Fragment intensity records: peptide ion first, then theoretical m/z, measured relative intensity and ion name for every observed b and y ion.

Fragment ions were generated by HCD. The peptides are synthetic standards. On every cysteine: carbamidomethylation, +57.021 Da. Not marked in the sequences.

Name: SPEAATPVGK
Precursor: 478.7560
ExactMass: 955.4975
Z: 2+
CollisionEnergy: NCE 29
masses: [147.113,185.092,204.134,303.203,314.135,385.172,400.255,435.240,456.209,501.303,557.257,572.340,643.377,654.309,753.378,772.420,869.473]
heights: [86,430,289,31,278,96,606,999,60,209,57,364,648,9,22,610,41]
ann: ["y1","b2","y2","y3","b3","b4","y4","y9²⁺","b5","y5","b6","y6","y7","b7","b8","y8","y9"]

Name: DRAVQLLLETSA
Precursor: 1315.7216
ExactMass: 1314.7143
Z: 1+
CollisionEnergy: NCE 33
masses: [272.135,343.172,442.241,570.299,683.383,796.468,909.552,1038.594,1139.642,1200.695]
heights: [66,67,89,70,60,82,86,339,41,999]
ann: ["b2","b3","b4","b5","b6","b7","b8","b9","b10","y11"]

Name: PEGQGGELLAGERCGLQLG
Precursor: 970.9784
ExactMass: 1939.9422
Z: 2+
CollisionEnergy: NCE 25
masses: [189.123,227.103,284.124,317.182,412.183,469.204,526.226,647.318,655.268,708.369,756.349,768.352,803.419,812.891,857.931,876.920,881.436,932.462,933.462,952.473,989.483,1009.495,1060.520,1138.537,1173.604,1286.688,1294.639,1415.731,1454.669,1472.753,1511.691,1529.774,1624.775,1657.833,1714.854]
heights: [16,228,173,101,444,77,48,40,225,32,63,352,229,165,178,999,332,79,615,302,892,39,939,71,622,428,115,85,39,219,34,416,162,58,183]
ann: ["y2","b2","b3","y3","b4","b5","b6","y6","b7","y13²⁺","b15²⁺","b8","y7","b16²⁺","y17²⁺","b17²⁺","b9","y8","b18²⁺","b10","y9","b11","y10","b12","y11","y12","b13","y13","b14","y14","b15","y15","b16","y16","y17"]